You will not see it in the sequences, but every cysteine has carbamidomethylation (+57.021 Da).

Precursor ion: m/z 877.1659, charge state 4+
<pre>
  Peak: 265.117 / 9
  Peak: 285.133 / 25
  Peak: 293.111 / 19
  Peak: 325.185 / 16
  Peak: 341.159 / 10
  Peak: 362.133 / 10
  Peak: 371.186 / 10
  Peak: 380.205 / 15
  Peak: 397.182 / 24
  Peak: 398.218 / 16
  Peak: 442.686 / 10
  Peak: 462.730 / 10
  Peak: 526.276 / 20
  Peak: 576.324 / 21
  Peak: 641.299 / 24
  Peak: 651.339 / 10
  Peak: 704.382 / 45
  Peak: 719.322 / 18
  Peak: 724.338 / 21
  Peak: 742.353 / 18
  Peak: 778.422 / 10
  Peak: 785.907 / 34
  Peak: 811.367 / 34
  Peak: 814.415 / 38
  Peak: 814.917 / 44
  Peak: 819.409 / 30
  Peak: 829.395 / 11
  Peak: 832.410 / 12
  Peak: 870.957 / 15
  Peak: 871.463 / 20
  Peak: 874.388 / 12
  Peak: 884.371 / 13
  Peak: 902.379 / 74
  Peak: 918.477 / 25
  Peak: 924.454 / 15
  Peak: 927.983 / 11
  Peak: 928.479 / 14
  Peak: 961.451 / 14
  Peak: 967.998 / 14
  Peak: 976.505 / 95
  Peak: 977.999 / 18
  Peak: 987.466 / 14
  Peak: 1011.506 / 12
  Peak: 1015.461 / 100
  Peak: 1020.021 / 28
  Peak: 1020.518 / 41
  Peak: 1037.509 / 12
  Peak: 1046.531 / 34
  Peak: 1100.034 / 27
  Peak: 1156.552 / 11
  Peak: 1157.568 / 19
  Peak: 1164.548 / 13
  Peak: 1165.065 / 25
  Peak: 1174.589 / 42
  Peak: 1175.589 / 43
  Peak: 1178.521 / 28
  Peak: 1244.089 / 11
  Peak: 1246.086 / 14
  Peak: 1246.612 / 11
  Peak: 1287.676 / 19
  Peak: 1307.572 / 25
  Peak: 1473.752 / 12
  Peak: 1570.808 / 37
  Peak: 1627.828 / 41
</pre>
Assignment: HFIQDTCLYECSPNLGPWIQQVDQSWRK
Estimated confidence: high
Modifications: only the fixed ones; Intensity explained: 83%; Bonds covered: 23 of 27; Neutral mass: 3504.634 Da
Peak identities: int YE-CO 265.12; b2 285.13; int YE 293.11; int PNL 325.19; int GPW 341.16; b3-H2O 380.21; b3 398.22; b7-H2O++ 442.69; b4 526.28; y4 576.32; b5 641.30; y16+++ 651.34; y5 704.38; b6-H2O 724.34; b6 742.35; y12++ 785.91; y13++ 814.42; y13++ M+1 814.92; y6 819.41; y14++ 870.96; y14++ M+1 871.46; a7 874.39; b7-H2O 884.37; b7 902.38; y7 918.48; y15++ 927.98; y15++ M+1 928.48; y16-NH3++ 968.00; y16++ 976.51; a8 987.47; y17-NH3++ 1011.51; b8 1015.46; y17++ 1020.02; y17++ M+1 1020.52; y8 1046.53; y18++ 1100.03; y9-NH3 1157.57; y19++ 1164.55; y9 1174.59; y9 M+1 1175.59; b9 1178.52; y20++ 1246.09; y10 1287.68; b10 1307.57; y11 1473.75; y12 1570.81; y13 1627.83

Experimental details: Species: Homo sapiens. Sample conditions: material: urine; method: MStern blot, Q Exactive, 75 min gradient, DDA. Enzymatic digestion was performed using trypsin. MS2 fragmentation method: HCD.